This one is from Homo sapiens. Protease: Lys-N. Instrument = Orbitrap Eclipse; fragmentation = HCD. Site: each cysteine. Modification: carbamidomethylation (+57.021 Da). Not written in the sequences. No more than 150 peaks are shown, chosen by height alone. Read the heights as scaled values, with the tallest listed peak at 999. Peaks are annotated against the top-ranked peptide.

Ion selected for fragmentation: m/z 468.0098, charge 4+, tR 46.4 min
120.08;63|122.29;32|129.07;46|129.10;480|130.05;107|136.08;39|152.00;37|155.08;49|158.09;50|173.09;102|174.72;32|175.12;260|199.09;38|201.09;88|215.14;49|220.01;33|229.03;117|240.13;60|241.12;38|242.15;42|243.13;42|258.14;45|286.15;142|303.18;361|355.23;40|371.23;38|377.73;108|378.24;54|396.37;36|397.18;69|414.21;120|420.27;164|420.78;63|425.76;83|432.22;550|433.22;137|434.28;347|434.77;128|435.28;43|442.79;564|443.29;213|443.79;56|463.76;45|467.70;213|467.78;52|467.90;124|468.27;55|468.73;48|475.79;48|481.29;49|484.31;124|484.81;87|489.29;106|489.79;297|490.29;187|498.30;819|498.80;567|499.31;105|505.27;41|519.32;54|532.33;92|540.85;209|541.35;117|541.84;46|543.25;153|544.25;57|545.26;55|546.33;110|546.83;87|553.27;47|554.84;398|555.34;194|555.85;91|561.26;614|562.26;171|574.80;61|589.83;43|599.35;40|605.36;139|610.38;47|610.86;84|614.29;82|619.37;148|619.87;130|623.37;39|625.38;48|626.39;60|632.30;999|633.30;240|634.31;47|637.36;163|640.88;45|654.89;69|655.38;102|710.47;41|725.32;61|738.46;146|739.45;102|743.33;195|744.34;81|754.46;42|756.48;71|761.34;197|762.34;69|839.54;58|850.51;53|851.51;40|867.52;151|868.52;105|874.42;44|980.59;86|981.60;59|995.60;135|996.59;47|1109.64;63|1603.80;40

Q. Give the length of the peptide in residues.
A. A total of 15 residues.

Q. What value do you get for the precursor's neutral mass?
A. With 1.00728 as the proton mass, (m/z − 1.00728) × 4 = 1868.010 Da.

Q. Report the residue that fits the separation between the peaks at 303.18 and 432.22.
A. It works out to 129.04, which fits glutamate (E) (residue mass 129.04).

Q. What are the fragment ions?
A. 632.30 [y5] | 498.30 [b8^2+] | 561.26 [y4] | 498.80 [b8^2+ 13C] | 432.22 [y3] | 554.84 [b9^2+] | 303.18 [y2] | 434.28 [b7^2+] | 489.79 [b8-NH3^2+] | 175.12 [y1] | 633.30 [y5 13C] | 761.34 [y6] | 743.33 [y6-H2O] | 555.34 [b9^2+ 13C] | 490.29 [b8-NH3^2+ 13C] | 562.26 [y4 13C] | 543.25 [y4-H2O] | 619.37 [b10^2+] | 286.15 [y2-NH3] | 433.22 [y3 13C] | 995.60 [b8] | 619.87 [b10^2+ 13C] | 414.21 [y3-H2O] | 546.33 [b9-NH3^2+] | 377.73 [b6^2+] | 489.29 [b8-H2O^2+] | 499.31 [b8^2+ 13C2] | 655.38 [b11^2+ 13C] | 173.09 [EA-CO internal] | 555.85 [b9^2+ 13C2] | 201.09 [EA internal] | 546.83 [b9-NH3^2+ 13C] | 610.86 [b10-NH3^2+] | 425.76 [b7-NH3^2+] | 614.29 [y5-H2O] | 744.34 [y6-H2O 13C] | 762.34 [y6 13C] | 654.89 [b11^2+] | 626.39 [b5] | 240.13 [b2-H2O] | 378.24 [b6^2+ 13C] | 850.51 [b7-NH3] | 158.09 [y1-NH3] | 215.14 [EL-CO internal] | 634.31 [y5 13C2] | 258.14 [b2] | 463.76 [parent-NH3^4+] | 874.42 [y7] | 754.46 [b6] | 242.15 [QL internal] | 243.13 [EL internal] | 851.51 [b7-NH3 13C] | 241.12 [b2-NH3] | 371.23 [b3]

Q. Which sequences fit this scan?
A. KELVRQLQLEAEEQR (prob. 99%)

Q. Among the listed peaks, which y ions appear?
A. y1, y2, y3, y4, y5, y6 and y7.

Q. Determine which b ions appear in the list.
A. b2, b3, b5, b6, b7, b8, b9, b10 and b11.

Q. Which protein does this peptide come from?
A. Leucine-rich repeat-containing protein 47 (LRRC47, Q8N1G4), residues 410 to 424.

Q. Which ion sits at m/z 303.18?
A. Identity of m/z 303.18: y2 - the last 2 residues (QR), charge 1+.